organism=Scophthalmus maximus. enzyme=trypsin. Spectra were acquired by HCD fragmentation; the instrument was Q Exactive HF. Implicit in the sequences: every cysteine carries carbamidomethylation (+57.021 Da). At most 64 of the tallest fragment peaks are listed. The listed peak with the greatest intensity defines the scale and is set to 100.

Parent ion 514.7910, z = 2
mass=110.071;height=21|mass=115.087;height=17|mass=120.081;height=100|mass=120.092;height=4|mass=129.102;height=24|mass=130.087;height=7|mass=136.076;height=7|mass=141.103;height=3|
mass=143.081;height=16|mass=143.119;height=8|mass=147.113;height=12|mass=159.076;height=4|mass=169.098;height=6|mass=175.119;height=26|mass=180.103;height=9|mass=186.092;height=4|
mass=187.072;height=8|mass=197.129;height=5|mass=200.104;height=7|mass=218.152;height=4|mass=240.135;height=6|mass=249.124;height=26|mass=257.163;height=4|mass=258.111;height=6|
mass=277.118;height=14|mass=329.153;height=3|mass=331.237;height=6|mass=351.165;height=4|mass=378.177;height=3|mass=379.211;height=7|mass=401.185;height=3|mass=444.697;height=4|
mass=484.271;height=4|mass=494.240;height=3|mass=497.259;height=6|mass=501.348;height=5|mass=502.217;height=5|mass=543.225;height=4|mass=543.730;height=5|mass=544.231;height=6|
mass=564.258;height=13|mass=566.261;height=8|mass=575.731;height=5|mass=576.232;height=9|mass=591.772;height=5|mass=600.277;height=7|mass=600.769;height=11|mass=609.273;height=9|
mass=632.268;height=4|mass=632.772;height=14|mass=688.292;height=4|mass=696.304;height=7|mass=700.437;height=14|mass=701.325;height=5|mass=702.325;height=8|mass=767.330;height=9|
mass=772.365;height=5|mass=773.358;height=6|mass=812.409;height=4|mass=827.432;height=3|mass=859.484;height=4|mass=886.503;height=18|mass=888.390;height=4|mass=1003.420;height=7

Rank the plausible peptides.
{"AAGEAQAVLAK": "99%"}

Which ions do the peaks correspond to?
147.113 (y1 +K), 218.152 (y2 +A), 331.237 (y3 +L), 501.348 (y5 +AV), 700.437 (y7 +AQ), 886.503 (y9 +GE), 143.081 (b2 +AA), 200.104 (b3 +G), 129.102 (y1-H2O), 130.087 (y1-NH3), 115.087 (a2)